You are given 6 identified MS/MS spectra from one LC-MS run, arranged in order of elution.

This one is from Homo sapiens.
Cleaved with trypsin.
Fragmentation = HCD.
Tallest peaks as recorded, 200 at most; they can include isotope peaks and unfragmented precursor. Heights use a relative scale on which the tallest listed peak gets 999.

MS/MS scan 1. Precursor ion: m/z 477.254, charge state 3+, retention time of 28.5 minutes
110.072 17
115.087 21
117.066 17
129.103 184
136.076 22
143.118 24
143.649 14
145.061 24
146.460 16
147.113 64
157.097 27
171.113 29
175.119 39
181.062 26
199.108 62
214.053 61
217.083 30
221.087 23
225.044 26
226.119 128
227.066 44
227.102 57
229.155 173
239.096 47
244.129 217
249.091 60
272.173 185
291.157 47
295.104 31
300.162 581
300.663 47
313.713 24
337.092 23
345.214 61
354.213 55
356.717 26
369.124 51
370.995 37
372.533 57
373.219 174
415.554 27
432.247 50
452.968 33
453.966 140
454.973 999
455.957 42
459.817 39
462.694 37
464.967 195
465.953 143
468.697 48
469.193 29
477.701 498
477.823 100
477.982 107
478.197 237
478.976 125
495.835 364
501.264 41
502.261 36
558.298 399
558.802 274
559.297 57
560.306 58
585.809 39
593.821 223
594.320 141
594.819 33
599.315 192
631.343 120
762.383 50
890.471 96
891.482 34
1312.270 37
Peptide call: SGVAPQKMAGASPTK
How sure: 99%
Calculated mass: 1428.7395 Da
Bonds covered: 10 of 14
Protein: Protein OS-9 (OS9, Q13438)
Protein positions: 289-303
Protein's organism: Homo sapiens
Order not shown by the fragments: S1-G2, P5-Q6, G10-A11, P13-T14
Matched peaks: y11++ (558.298), y11++ isotope (558.802), y12++ (593.821), b3+ (244.129), y1-H2O+ (129.103), y12++ isotope (594.320), b3-H2O+ (226.119), y7+ (631.343), y9+ (890.471), y1+ (147.113), y3+ (345.214), y6+ (560.306), int(PQK) (354.213), y8+ (762.383), y4+ (432.247), y10-NH3++ (501.264), y9+ isotope (891.482), y12++ 2nd isotope (594.819), b2+ (145.061), a2+ (117.066)

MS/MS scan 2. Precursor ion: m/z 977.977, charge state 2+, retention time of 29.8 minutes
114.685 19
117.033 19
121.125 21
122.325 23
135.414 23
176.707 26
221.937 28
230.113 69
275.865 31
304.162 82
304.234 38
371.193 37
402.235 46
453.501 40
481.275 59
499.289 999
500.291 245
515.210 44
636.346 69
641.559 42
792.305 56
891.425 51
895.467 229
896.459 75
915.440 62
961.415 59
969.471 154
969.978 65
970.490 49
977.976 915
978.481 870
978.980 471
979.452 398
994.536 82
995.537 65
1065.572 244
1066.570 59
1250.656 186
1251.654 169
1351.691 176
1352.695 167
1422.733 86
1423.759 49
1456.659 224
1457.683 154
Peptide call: SSTQEATGQAVSTAHPPTGK
How sure: 90%
Calculated mass: 1953.9392 Da
Bonds covered: 9 of 19
Protein: Cochlin (COCH, O43405)
Protein positions: 128-147
Protein's organism: Homo sapiens
Order not shown by the fragments: S1-E5, G8-Q9, S12-A14, P17-K20
Matched peaks: y5+ (499.289), precursor++ (977.976), precursor++ isotope (978.481), precursor++ 2nd isotope (978.980), y5+ isotope (500.291), y11+ (1065.572), y9+ (895.467), b15+ (1456.659), y13+ (1250.656), y14+ (1351.691), y13+ isotope (1251.654), y14+ isotope (1352.695), precursor-NH3++ (969.471), y15+ (1422.733), y10+ (994.536), y6+ (636.346), int(TQ) (230.113), precursor-NH3++ isotope (969.978), y10+ isotope (995.537), y5-H2O+ (481.275), b10+ (961.415), y11+ isotope (1066.570), y4+ (402.235), b5-H2O+ (515.210)

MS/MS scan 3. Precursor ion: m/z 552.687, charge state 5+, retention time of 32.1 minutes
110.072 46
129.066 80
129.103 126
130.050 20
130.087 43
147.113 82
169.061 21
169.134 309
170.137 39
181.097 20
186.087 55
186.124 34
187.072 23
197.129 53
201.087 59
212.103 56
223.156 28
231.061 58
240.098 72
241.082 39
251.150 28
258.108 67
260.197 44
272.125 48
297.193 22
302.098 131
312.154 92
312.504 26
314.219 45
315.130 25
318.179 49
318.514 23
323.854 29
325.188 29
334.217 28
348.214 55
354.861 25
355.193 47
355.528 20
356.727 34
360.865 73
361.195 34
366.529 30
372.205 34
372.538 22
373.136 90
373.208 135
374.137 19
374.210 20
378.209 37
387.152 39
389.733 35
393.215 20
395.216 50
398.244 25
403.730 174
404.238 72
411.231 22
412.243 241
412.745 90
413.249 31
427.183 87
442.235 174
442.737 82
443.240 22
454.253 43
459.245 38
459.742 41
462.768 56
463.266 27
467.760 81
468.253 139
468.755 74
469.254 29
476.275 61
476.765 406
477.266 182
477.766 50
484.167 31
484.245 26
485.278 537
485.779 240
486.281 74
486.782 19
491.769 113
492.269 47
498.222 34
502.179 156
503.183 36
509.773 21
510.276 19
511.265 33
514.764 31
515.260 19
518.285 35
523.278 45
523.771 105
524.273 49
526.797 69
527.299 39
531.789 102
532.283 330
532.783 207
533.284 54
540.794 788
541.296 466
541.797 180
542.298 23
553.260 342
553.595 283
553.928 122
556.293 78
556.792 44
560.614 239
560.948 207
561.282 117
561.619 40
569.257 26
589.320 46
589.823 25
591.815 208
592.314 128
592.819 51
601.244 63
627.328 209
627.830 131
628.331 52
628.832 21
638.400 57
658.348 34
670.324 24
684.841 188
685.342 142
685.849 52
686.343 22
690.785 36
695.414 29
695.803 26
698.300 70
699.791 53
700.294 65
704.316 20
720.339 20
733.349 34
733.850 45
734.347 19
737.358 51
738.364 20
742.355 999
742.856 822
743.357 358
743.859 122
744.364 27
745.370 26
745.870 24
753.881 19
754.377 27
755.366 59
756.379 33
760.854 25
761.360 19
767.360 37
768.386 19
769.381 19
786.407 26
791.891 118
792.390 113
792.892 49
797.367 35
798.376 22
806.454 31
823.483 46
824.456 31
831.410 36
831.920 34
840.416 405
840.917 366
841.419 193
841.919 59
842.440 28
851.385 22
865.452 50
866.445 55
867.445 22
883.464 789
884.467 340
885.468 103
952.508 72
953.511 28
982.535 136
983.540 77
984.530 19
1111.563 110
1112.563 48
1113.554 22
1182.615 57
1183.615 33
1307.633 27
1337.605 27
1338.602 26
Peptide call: KGKPNIGQEQPVDDAAEVPQREPEK
How sure: 99%
Calculated mass: 2758.3886 Da
Bonds covered: 19 of 24
Protein: Protein OS-9 (OS9, Q13438)
Protein positions: 378-402
Protein's organism: Homo sapiens
Order not shown by the fragments: K1-G2, P4-I6, R21-E22, P23-E24
Matched peaks: y13++ (742.355), y13++ isotope (742.856), y7+ (883.464), b10++ (540.794), b10++ isotope (541.296), b9++ (476.765), y15++ (840.416), y15++ isotope (840.917), y13++ 2nd isotope (743.357), y7+ isotope (884.467), b10-NH3++ (532.283), int(PV-CO) (169.134), b8++ (412.243), y15+++ (560.614), y11++ (627.328), y10++ (591.815), b10-NH3++ isotope (532.783), y15+++ isotope (560.948), y15++ 2nd isotope (841.419), y12++ (684.841), b9++ isotope (477.266), b10++ 2nd isotope (541.797), b8-NH3++ (403.730), y7++ (442.235), y12++ isotope (685.342), b9-NH3++ (468.253), y8+ (982.535), y3+ (373.208), int(DDA) (302.098), y11++ isotope (627.830), y10++ isotope (592.314), y1-H2O+ (129.103), y13++ 3rd isotope (743.859), y14++ (791.891), y15+++ 2nd isotope (561.282), y14++ isotope (792.390), y8++ (491.769), y7+ 2nd isotope (885.468), b10-H2O++ (531.789), int(PVD) (312.154), b8++ isotope (412.745), int(DDAA) (373.136), int(PVDD) (427.183), y1+ (147.113), y7++ isotope (442.737), b9-H2O++ (467.760), y9++ (556.293), y8+ isotope (983.540), b9-NH3++ isotope (468.755), b10+++ (360.865), int(QE-H2O) (240.098), int(QE) (258.108), y15++ 3rd isotope (841.919), int(AE) (201.087), int(DD) (231.061), b6+ (638.400), y10+ (1182.615), int(PN) (212.103), b7++ (348.214), y7-NH3+ (866.445), int(GQ) (186.087), b10-NH3++ 2nd isotope (533.284), int(PV) (197.129), y11++ 2nd isotope (628.331), y12++ 2nd isotope (685.849), int(PQREPE) (737.358), y10++ 2nd isotope (592.819), b9++ 2nd isotope (477.766), y7-H2O+ (865.452), b9+++ (318.179), y14++ 2nd isotope (792.892), int(AAE) (272.125), y8++ isotope (492.269), b11++ (589.320), b8+ (823.483), y13-H2O++ isotope (733.850), b3+ (314.219), y9++ isotope (556.792), y1-NH3+ (130.087), y15+++ 3rd isotope (561.619), int(DAAE) (387.152), int(PV-CO) isotope (170.137), y15-H2O++ (831.410), y13-H2O++ (733.349), y5+ (658.348), int(PVDDA) (498.222), b2+ (186.124), y10+ isotope (1183.615), int(PQRE) (511.265), b8-NH3+ (806.454), b8++ 2nd isotope (413.249), b9-NH3++ 2nd isotope (469.254), b7+ (695.414), int(PNI) (325.188), y24-NH3++ (1307.633), b14++ isotope (754.377), int(PVDDAA) (569.257), y4-H2O+ (484.245), y6+ (786.407), b11++ isotope (589.823), int(GQE) (315.130), b10++ 3rd isotope (542.298), int(DA) (187.072), b9+++ isotope (318.514), y7++ 2nd isotope (443.240), y7-NH3+ isotope (867.445), b3-NH3+ (297.193), y11++ 3rd isotope (628.832), int(PQREPE) isotope (738.364), b11+++ (393.215), y3+ isotope (374.210), y13-H2O++ 2nd isotope (734.347), int(DDAA) isotope (374.137), b14++ (753.881), y6-NH3+ (769.381)

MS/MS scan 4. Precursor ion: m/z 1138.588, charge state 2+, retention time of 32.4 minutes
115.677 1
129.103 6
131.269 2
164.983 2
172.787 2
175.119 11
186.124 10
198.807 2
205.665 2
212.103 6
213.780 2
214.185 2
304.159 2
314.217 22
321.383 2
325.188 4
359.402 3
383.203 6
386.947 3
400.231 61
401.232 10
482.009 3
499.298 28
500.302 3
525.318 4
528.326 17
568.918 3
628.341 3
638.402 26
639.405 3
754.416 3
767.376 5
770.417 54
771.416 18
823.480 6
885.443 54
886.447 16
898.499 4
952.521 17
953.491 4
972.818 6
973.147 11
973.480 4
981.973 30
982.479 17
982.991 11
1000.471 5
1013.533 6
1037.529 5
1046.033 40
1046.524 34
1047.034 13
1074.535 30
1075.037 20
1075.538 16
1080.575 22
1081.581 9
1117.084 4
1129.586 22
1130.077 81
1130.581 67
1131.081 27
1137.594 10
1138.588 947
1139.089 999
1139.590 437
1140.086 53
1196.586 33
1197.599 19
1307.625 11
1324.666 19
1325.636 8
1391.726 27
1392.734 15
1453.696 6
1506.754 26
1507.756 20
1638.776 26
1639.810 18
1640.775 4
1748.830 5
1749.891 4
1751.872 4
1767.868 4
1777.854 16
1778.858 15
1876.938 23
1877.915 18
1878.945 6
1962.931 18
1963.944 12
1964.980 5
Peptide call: KGKPNIGQEQPVDDAAEVPQR
How sure: 99%
Calculated mass: 2275.1557 Da
Bonds covered: 15 of 20
Protein: Protein OS-9 (OS9, Q13438)
Protein positions: 378-398
Protein's organism: Homo sapiens
Order not shown by the fragments: P4-N5, G7-Q8, P11-V12, P19-Q20
Matched peaks: precursor++ isotope (1139.089), precursor++ (1138.588), precursor++ 2nd isotope (1139.590), precursor-NH3++ (1130.077), precursor-NH3++ isotope (1130.581), y3+ (400.231), y7+ (770.417), y8+ (885.443), precursor++ 3rd isotope (1140.086), y19++ (1046.033), y11+ (1196.586), y18++ (981.973), y20++ (1074.535), y4+ (499.298), precursor-NH3++ 2nd isotope (1131.081), b13+ (1391.726), b14+ (1506.754), y15+ (1638.776), b6+ (638.402), b18+ (1876.938), precursor-H2O++ (1129.586), b3+ (314.217), b10+ (1080.575), b14+ isotope (1507.756), y20++ isotope (1075.037), y12+ (1324.666), y11+ isotope (1197.599), y7+ isotope (771.416), y18+ (1962.931), y18++ isotope (982.479), b9+ (952.521), y8+ isotope (886.447), b17+ (1777.854), y20++ 2nd isotope (1075.538), b13+ isotope (1392.734), b17+ isotope (1778.858), y18+ isotope (1963.944), y12-NH3+ (1307.625), y1+ (175.119), b2+ (186.124), y3+ isotope (401.232), b10+ isotope (1081.581), y3-NH3+ (383.203), int(PN) (212.103), b8+ (823.480), y13+ (1453.696), y9+ (1000.471), y16+ (1751.872), b5+ (525.318), y18-NH3++ (973.480), int(PNI) (325.188), y4+ isotope (500.302), b6+ isotope (639.405), y5+ (628.341)

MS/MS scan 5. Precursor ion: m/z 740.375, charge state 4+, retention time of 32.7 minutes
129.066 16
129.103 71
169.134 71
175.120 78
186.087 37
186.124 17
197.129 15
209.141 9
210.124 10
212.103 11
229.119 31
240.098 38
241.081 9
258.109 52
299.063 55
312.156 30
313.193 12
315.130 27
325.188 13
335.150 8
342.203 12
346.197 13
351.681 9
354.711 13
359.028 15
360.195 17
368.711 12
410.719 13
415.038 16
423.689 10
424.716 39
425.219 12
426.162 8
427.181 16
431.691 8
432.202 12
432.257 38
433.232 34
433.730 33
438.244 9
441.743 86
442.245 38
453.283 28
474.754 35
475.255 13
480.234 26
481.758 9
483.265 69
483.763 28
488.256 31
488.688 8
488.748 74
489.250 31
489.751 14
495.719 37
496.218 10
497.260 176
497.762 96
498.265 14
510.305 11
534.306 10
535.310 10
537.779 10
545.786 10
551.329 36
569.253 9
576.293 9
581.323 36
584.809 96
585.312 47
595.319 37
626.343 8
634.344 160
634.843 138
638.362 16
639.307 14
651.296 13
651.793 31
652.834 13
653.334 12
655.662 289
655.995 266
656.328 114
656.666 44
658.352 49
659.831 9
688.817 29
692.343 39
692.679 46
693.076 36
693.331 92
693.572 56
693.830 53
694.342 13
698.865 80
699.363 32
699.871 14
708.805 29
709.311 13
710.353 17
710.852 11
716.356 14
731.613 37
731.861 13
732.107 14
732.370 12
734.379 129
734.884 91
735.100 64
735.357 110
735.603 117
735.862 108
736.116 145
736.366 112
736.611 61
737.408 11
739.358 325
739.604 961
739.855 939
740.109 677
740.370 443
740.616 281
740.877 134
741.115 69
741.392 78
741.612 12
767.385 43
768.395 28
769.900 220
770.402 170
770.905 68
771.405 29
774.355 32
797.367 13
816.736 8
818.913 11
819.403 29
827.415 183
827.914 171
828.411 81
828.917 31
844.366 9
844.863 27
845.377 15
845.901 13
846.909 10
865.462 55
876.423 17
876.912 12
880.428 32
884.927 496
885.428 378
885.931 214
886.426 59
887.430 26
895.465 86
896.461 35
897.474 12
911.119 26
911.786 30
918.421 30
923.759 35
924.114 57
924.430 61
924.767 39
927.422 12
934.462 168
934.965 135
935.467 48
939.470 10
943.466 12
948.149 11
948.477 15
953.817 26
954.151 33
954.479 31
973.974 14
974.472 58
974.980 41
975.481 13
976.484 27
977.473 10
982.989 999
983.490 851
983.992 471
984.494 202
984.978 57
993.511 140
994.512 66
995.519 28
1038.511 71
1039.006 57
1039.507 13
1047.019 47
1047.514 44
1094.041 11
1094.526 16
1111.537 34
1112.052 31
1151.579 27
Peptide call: (ac)-GKPNIGQEQPVDDAAEVPQREPEKER
How sure: 90%
Calculated mass: 2957.4479 Da
Bonds covered: 17 of 25
Protein: Protein OS-9 (OS9, Q13438)
Protein positions: 379-404
Protein's organism: Homo sapiens
Order not shown by the fragments: N4-Q7, P18-E21, P22-E23, K24-E25
Matched peaks: y17++ (982.989), y17++ isotope (983.490), y15++ (884.927), y17++ 2nd isotope (983.992), precursor++++ (740.370), y15++ isotope (885.428), y17+++ (655.662), precursor++++ isotope (740.616), y17+++ isotope (655.995), y13++ (769.900), y15++ 2nd isotope (885.931), y17++ 3rd isotope (984.494), y14++ (827.415), y14++ isotope (827.914), y13++ isotope (770.402), y16++ (934.462), y10++ (634.344), precursor-NH3++++ (736.116), y10++ isotope (634.843), y16++ isotope (934.965), y12++ (734.379), y17+++ 2nd isotope (656.328), precursor-NH3++++ isotope (736.366), y9++ (584.809), y12++ isotope (734.884), y14++ 2nd isotope (828.411), y11++ (698.865), y1+ (175.120), b9-H2O++ (488.748), y18-NH3++ (1038.511), int(PV-CO) (169.134), y13++ 2nd isotope (770.905), precursor-NH3++++ 2nd isotope (736.611), y15++ 3rd isotope (886.426), y17-NH3++ (974.472), y18-NH3++ isotope (1039.006), int(QE) (258.109), y5+ (658.352), y16++ 2nd isotope (935.467), y18++ (1047.019), y9++ isotope (585.312), y17+++ 3rd isotope (656.666), y18++ isotope (1047.514), y17-NH3++ isotope (974.980), b8-H2O++ (424.716), int(QE-H2O) (240.098), y3+ (432.257), int(GQ) (186.087), y19++ (1111.537), y25+++ isotope (954.151), y11++ isotope (699.363), y14++ 3rd isotope (828.917), int(EV) (229.119), y25+++ 2nd isotope (954.479), b9-H2O++ isotope (489.250), int(PVD) (312.156), y13++ 3rd isotope (771.405), int(KPNI) (453.283), y9-NH3+ (1151.579), int(GQE) (315.130), b9-H2O+ (976.484), y25+++ (953.817), y24+++ (911.119), b7-H2O++ (360.195), y15-NH3++ (876.423), int(PVDD) (427.181), int(PV) (197.129), int(PNIGQE) (639.307), b9-H2O++ 2nd isotope (489.751), y11++ 2nd isotope (699.871), b3+ (325.188), y17-NH3++ 2nd isotope (975.481), y18-NH3++ 2nd isotope (1039.507), b8-H2O++ isotope (425.219), int(PN) (212.103), b2-H2O+ (210.124), b5-H2O+ (534.306), b9-NH3+ (977.473), y9-NH3++ (576.293)

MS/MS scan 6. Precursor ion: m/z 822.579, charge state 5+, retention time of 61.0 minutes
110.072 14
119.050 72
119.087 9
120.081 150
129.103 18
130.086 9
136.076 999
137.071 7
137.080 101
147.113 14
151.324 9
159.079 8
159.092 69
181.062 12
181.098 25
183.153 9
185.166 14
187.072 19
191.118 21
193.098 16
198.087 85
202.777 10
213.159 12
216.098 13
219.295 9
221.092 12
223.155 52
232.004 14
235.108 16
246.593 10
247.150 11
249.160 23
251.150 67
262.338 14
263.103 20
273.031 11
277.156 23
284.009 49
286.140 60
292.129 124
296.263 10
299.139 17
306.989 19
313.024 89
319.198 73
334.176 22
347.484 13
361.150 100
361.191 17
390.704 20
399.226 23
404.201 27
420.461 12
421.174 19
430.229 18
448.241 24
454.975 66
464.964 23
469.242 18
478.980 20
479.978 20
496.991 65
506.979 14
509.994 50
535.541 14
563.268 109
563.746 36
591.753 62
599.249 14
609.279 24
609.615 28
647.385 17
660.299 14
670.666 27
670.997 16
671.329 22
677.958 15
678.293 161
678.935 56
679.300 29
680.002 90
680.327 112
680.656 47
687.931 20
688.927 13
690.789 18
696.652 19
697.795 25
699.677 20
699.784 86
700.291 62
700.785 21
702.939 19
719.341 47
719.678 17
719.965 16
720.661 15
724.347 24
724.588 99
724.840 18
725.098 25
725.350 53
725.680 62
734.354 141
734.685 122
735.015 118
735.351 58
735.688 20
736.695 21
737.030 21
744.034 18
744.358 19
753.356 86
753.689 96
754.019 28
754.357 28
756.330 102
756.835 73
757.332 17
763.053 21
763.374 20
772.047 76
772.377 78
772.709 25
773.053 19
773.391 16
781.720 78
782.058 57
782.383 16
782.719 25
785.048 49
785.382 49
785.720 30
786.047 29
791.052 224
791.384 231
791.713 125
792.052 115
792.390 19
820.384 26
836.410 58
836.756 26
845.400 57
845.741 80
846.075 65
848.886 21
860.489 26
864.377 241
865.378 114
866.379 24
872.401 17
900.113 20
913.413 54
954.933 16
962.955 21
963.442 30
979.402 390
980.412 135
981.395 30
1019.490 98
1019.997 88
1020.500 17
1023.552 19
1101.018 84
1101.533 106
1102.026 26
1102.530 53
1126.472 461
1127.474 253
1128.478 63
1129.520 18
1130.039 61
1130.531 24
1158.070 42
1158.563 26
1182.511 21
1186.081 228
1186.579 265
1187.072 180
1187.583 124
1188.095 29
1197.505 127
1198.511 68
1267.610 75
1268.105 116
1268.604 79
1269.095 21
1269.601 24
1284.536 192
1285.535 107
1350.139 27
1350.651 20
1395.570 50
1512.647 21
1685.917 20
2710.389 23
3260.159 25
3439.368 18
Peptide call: HIQQYHMEDSEIKGEVLYLGYYQSAFDWDDETAK
How sure: 99%
Calculated mass: 4107.8473 Da
Bonds covered: 24 of 33
Protein: Protein OS-9 (OS9, Q13438)
Protein positions: 127-160
Protein's organism: Homo sapiens
Order not shown by the fragments: H1-I2, Q3-H6, M7-D9, S10-E11, Y22-Q23, T32-A33
Matched peaks: imm Y (136.076), y9+ (1126.472), y8+ (979.402), b20++ isotope (1186.579), y9+ isotope (1127.474), y7+ (864.377), b20+++ isotope (791.384), b20++ (1186.081), b20+++ (791.052), y11+ (1284.536), b20++ 2nd isotope (1187.072), y6+ (678.293), imm F (120.081), b18+++ (734.354), y8+ isotope (980.412), y10+ (1197.505), b20+++ 2nd isotope (791.713), int(QY) (292.129), b20++ 3rd isotope (1187.583), b18+++ isotope (734.685), b18+++ 2nd isotope (735.015), b21++ isotope (1268.105), b20+++ 3rd isotope (792.052), y7+ isotope (865.378), y5+ (563.268), y11+ isotope (1285.535), b12++ (756.330), imm Y isotope (137.080), b17++ (1019.490), b17+++ (680.002), b17++ isotope (1019.997), b11++ (699.784), int(QS-H2O) (198.087), b18++ (1101.018), b21+++ isotope (845.741), b21++ 2nd isotope (1268.604), b19+++ isotope (772.377), b19+++ (772.047), b21++ (1267.610), b12++ isotope (756.835), y3+ (319.198), imm W (159.092), y10+ isotope (1198.511), b2+ (251.150), b21+++ 2nd isotope (846.075), y9+ 2nd isotope (1128.478), b9++ (591.753), b11++ isotope (700.291), int(GEV) (286.140), b18+++ 3rd isotope (735.351), b21+++ (845.400), b15++ (913.413), a2+ (223.155), y12-NH3+ (1395.570), y9++ (563.746), y6+ isotope (679.300), b15+++ isotope (609.615), b6++ (404.201), b13++ (820.384), y12-H2O++ (697.795), b19+++ 2nd isotope (772.709), b15+++ (609.279), y4+ (448.241), y7+ 2nd isotope (866.379), int(GEVL) (399.226), int(LY-CO) (249.160), int(LY) (277.156), int(YLG) (334.176), b14++ (848.886), b16++ (962.955), b21++ 3rd isotope (1269.095), b9+ (1182.511), int(FD) (263.103), int(GE) (187.072), int(SAFD) (421.174), b11-H2O++ (690.789), y1-H2O+ (129.103), y4-H2O+ (430.229), b17++ 2nd isotope (1020.500), b12++ 2nd isotope (757.332), int(GY-CO) (193.098), int(FD-CO) (235.108), y16++ (954.933), y10++ (599.249), imm H (110.072), y1+ (147.113), int(VL-CO) (185.166), int(QS) (216.098), int(GY) (221.092), int(VL) (213.159), y1-NH3+ (130.086)